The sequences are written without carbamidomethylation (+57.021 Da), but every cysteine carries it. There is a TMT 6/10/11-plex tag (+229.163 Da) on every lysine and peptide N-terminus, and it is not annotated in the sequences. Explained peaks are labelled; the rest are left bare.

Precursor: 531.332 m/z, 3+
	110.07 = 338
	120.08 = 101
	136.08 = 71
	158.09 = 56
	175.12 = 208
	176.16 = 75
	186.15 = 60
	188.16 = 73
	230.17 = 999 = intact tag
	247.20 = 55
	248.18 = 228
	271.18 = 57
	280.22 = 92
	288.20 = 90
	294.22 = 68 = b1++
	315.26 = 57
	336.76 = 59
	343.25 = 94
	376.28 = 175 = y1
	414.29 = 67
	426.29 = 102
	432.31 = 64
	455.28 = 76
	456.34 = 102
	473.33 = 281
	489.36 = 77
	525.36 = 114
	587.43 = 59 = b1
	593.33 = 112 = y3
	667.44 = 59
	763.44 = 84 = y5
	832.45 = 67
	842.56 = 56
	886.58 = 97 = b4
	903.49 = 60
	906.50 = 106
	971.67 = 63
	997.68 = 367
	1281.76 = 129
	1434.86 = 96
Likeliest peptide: KLEGLCGK
Match probability: 90%
Modifications: only the fixed ones | Elemental formula: C62[13C]12H129N14[15N]3O18S | Intensity explained: 31% | Bonds covered: 5 of 7 | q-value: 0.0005 | From protein: RCC1 and BTB domain-containing protein 1 (RCBTB1, Q8NDN9) | Protein's organism: Homo sapiens

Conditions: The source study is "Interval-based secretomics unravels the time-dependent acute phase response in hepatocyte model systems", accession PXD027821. This sample is of Homo sapiens origin. Recorded for this sample: material: secretome (cell culture supernatant). enzyme=trypsin. The spectra were recorded on Q Exactive.